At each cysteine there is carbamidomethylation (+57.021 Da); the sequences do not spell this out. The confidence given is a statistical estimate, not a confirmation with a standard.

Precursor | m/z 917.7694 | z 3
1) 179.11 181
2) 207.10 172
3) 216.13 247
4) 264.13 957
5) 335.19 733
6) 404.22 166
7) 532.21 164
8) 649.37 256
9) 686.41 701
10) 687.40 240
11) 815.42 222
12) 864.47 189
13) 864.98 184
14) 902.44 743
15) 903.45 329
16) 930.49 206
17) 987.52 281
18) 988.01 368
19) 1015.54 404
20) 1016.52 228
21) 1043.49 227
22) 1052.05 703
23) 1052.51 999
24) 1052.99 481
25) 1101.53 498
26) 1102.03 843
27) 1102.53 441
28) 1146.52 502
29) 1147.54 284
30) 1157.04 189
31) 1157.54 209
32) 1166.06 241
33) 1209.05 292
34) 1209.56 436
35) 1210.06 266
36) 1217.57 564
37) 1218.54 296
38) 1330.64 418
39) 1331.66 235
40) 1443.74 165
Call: [Carbamyl]-YGASQVEDMGNIILAMISEPYNHR
ID confidence: fairly confident
Mods: carbamylation on the N-terminus
Chemical formula: C118H183N33O39S2
Error: +2.6 ppm
Intensity explained: 73%
Bonds covered: 16 of 23
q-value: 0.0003
Observed mass: 2750.286 Da
Order not fixed by the main ion series: D8-M9, G10-I12, P20-R24
Fragment matches:
179.11 a_1
207.10 b_1
264.13 b_2
335.19 b_3
404.22 b_4-H2O
532.21 b_5-H2O
649.37 b_6
686.41 y_5
687.40 y_5 iso1
815.42 y_6
864.47 y_15++
902.44 y_7
903.45 y_7 iso1
987.52 y_17++
1015.54 y_8
1016.52 y_8 iso1
1043.49 y_18-NH3++ or y_18-H2O++
1052.05 y_18++
1102.03 y_19++
1146.52 y_9
1147.54 y_9 iso1
1157.04 y_20-NH3++ or y_20-H2O++
1166.06 y_20++
1209.56 y_21++
1217.57 y_10
1218.54 y_10 iso1
1330.64 y_11
1331.66 y_11 iso1
1443.74 y_12

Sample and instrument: Derived from Homo sapiens. The enzyme used for digestion was trypsin. Instrument: Orbitrap Fusion Lumos (fragmentation by HCD). Fragment masses are of low resolution, good to about 0.5 m/z.